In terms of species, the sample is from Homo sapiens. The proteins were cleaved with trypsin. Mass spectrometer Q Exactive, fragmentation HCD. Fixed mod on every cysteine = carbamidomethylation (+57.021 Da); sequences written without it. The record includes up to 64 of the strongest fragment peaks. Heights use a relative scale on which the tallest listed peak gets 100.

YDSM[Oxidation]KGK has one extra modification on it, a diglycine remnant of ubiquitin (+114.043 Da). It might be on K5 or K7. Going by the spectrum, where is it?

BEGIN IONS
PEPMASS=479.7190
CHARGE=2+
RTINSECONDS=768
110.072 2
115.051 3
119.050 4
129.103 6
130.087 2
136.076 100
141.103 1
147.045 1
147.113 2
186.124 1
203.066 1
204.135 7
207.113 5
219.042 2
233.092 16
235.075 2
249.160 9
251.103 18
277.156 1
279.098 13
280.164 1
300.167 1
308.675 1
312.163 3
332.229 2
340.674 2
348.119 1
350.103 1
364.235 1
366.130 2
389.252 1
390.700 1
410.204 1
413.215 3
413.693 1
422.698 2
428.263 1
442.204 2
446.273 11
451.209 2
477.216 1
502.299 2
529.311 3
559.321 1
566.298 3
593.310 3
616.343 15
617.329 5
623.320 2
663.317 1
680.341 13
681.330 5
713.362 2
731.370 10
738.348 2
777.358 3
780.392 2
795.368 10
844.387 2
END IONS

ion(s): y1+ at 147.113 and y2+ at 204.135 | fits: K5 | does not fit: K7. The site turns out to be K5: YDSM[Oxidation]K[GG]GK.

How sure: very high, 99%
Annotated peaks: 136.076 is Imm-Y | 251.103 is a2+ | 616.343 is y5-CH4SO+ | 279.098 is b2+ | 680.341 is y5+ | 446.273 is y3+ | 731.370 is y6-CH4SO+ | 795.368 is y6+ | 204.135 is y2+ | 129.103 is y1-H2O+ | 529.311 is y4-CH4SO+ | 593.310 is y4+ | 777.358 is y6-H2O+ | 147.113 is y1+ | 340.674 is y5++ | 130.087 is y1-NH3+ | 366.130 is b3+ | 235.075 is internal SM[Oxidation] | 300.167 is internal K[GG]G | 308.675 is y5-CH4SO++ | 186.124 is y2-H2O+ | 348.119 is b3-H2O+ | 477.216 is internal SM[Oxidation]K[GG] | 203.066 is internal DS | 350.103 is internal DSM[Oxidation] | 428.263 is y3-H2O+ | 663.317 is y5-NH3+